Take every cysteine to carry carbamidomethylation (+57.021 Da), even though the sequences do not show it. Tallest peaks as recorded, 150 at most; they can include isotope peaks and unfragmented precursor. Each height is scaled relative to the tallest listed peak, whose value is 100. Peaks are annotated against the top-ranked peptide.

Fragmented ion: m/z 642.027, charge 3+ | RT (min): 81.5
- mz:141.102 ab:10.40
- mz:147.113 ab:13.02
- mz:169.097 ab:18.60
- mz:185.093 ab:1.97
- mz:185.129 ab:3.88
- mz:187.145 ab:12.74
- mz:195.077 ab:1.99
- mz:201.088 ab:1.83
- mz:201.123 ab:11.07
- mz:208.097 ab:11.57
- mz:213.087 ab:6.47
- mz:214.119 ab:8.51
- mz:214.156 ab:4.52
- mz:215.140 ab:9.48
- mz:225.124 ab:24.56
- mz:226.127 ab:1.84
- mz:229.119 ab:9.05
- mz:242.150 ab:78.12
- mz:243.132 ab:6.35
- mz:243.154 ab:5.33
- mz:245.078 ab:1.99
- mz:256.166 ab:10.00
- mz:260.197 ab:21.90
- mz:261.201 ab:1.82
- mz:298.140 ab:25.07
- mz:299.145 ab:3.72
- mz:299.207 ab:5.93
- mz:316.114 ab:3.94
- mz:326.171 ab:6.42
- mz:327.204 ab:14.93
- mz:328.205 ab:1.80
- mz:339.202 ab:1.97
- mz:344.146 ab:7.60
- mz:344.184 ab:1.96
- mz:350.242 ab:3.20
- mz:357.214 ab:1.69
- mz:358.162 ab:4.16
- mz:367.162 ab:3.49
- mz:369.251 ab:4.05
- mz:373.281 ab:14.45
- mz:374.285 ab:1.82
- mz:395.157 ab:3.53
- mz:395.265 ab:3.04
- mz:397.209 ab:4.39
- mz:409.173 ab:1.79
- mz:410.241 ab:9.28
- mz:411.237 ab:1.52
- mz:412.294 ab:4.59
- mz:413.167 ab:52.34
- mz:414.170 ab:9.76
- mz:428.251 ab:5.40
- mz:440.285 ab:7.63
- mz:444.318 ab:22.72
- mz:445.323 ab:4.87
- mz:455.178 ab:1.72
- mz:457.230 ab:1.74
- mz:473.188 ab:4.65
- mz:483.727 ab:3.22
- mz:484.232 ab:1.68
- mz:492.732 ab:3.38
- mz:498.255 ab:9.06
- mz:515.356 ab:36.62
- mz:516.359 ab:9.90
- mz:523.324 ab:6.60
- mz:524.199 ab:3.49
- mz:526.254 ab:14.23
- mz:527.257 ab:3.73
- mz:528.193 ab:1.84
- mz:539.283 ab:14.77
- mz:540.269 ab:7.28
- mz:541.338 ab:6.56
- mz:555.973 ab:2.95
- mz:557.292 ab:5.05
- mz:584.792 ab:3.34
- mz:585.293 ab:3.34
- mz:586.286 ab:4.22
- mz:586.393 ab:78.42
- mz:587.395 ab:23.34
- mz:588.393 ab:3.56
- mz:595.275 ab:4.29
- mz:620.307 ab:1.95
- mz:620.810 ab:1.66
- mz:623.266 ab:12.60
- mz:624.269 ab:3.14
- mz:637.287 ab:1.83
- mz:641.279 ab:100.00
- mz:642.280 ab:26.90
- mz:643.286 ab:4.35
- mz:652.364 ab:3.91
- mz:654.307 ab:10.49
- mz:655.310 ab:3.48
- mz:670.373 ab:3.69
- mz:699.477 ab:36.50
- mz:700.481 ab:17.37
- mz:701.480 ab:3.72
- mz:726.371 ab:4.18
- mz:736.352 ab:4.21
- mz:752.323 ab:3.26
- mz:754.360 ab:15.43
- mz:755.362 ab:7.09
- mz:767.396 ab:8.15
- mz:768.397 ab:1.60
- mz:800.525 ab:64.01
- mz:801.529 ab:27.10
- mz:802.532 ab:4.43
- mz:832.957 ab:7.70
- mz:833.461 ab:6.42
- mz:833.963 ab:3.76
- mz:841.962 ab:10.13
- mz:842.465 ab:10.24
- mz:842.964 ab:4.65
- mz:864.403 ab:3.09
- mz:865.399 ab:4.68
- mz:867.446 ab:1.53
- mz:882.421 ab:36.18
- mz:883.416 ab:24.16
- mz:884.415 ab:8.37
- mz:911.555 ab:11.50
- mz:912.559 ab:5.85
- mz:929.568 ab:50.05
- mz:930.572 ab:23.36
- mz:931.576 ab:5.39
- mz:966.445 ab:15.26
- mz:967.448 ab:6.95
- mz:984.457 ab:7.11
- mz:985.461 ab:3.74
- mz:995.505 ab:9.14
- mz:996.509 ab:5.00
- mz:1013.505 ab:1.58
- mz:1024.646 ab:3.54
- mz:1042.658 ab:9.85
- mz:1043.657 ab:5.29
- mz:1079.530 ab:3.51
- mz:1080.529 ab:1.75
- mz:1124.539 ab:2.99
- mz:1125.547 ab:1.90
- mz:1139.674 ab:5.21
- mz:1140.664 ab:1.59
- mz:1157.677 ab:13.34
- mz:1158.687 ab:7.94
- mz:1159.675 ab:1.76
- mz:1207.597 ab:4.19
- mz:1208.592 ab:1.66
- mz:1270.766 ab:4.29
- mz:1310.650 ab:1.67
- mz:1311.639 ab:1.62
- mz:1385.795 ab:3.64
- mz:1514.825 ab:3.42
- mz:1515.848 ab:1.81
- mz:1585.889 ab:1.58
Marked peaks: 147.113 [y1], 260.197 [y2], 373.281 [y3], 187.145 [y3²⁺], 444.318 [y4], 515.356 [y5], 586.393 [y6], 699.477 [y7], 350.242 [y7²⁺], 800.525 [y8], 929.568 [y9], 1042.658 [y10], 1157.677 [y11], 1270.766 [y12], 1385.795 [y13], 1514.825 [y14], 841.962 [y16²⁺], 242.150 [b2], 339.202 [b3], 410.241 [b4], 539.283 [b5], 654.307 [b6], 767.396 [b7], 882.421 [b8], 995.505 [b9], 1124.539 [b10], 911.555 [y9-H2O], 1024.646 [y10-H2O], 1139.674 [y11-H2O], 832.957 [y16-H2O²⁺], 225.124 [b2-NH3], 637.287 [b6-NH3], 864.403 [b8-H2O], 865.399 [b8-NH3], 1207.597 [b11-H2O], 214.156 [a2], 141.102 [int PA-CO], 169.097 [int PA], 185.129 [int LA], 201.088 [int AE], 201.123 [int DL-CO], 214.119 [int AAA], 215.140 [int TL], 229.119 [int DL], 243.132 [int IE], 245.078 [int ED], 256.166 [int LAA], 298.140 [int PAE], 316.114 [int AED], 326.171 [int IET-H2O], 327.204 [int LAAA], 344.146 [int DLD], 344.184 [int IET], 357.214 [int TLAA], 358.162 [int EDL], 369.251 [int AALL], 413.167 [int PAED], 457.230 [int DLDI], 473.188 [int EDLD], 526.254 [int PAEDL], 641.279 [int PAEDLD], 226.127 [b2-NH3+i], 243.154 [b2+i], 261.201 [y2+i], 299.145 [int PAE+i], 328.205 [int LAAA+i], 374.285 [y3+i], 414.170 [int PAED+i], 445.323 [y4+i], 516.359 [y5+i], 527.257 [int PAEDL+i], 587.395 [y6+i], 588.393 [y6+2i], 642.280 [int PAEDLD+i], 643.286 [int PAEDLD+2i], 655.310 [b6+i], 700.481 [y7+i], 701.480 [y7+2i], 768.397 [b7+i], 801.529 [y8+i], 802.532 [y8+2i], 833.461 [y16-H2O²⁺+i], 833.963 [y16-H2O²⁺+2i], 842.465 [y16²⁺+i], 842.964 [y16²⁺+2i], 883.416 [b8+i], 884.415 [b8+2i], 912.559 [y9-H2O+i], 930.572 [y9+i], 931.576 [y9+2i], 996.509 [b9+i], 1043.657 [y10+i], 1125.547 [b10+i], 1140.664 [y11-H2O+i], 1158.687 [y11+i], 1159.675 [y11+2i], 1208.592 [b11-H2O+i], 1515.848 [y14+i]
Assignment: LQPAEDLDIETLAAALLK
P(correct): 0.99
Monoisotopic mass: 1923.0565 Da | Share of listed intensity explained: 84% | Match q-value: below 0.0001 | Protein: ATP-dependent RNA helicase DeaD (deaD, A0A6L9JST2) | Species: Photorhabdus laumondii | Neutral mass: 1923.059 Da

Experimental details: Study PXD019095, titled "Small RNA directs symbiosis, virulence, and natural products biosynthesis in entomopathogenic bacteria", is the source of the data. The sample was obtained from Photorhabdus laumondii. The proteins had been digested by trypsin. Measurements were performed with Q Exactive as the instrument.